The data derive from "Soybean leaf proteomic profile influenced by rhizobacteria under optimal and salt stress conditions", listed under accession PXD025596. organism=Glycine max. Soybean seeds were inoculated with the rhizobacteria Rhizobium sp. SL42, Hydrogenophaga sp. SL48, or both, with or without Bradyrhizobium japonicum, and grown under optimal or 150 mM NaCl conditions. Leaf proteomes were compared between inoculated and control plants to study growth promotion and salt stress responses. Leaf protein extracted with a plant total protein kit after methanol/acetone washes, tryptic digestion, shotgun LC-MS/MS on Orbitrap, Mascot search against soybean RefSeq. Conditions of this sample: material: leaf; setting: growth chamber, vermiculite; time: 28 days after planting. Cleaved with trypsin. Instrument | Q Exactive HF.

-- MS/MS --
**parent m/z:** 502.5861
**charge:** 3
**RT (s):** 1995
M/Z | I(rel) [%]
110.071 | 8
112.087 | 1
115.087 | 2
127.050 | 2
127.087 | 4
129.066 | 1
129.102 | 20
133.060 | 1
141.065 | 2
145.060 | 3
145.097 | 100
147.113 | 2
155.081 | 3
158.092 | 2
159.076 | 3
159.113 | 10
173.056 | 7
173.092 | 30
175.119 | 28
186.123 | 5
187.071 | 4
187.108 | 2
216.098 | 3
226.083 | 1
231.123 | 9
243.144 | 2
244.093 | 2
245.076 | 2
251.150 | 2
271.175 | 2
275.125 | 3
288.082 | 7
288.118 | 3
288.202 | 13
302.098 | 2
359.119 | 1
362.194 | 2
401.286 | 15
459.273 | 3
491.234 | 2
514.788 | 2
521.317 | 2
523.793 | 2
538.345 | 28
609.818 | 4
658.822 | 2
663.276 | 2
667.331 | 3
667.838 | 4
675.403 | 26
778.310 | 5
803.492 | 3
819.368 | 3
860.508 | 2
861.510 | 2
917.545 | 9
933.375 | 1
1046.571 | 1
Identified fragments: Imm-H at 110.071 | Imm-R-NH3 at 112.087 | internal-DG-CO at 145.060 | a2 at 145.097 | b2-H2O at 155.081 | y1-NH3 at 158.092 | internal-AD-CO at 159.076 | internal-DG at 173.056 | b2 at 173.092 | y1 at 175.119 | internal-GK at 186.123 | internal-AD at 187.071 | internal-GGK at 243.144 | internal-ADG at 244.093 | internal-DE at 245.076 | internal-HI at 251.150 | y2-NH3 at 271.175 | internal-HH at 275.125 | internal-DGD at 288.082 | b3 at 288.118 | y2 at 288.202 | internal-GDE at 302.098 | internal-ADGD at 359.119 | y3 at 401.286 | y8++ at 459.273 | y9-H2O++ at 514.788 | y4-NH3 at 521.317 | y9++ at 523.793 | y4 at 538.345 | y11++ at 609.818 | y12-NH3++ at 658.822 | y12++ at 667.331 | y12++ isotope at 667.838 | y5 at 675.403 | y6 at 803.492 | y8 at 917.545
Putative peptide: TADGDEGGKHHIIR 99%
Modified residues: none | Molecular formula: C62H100N22O22 | Precursor mass error: -1.2 ppm | Intensity explained: 81% | Cleavages seen: 10 of 13 | Neutral mass: 1504.736 Da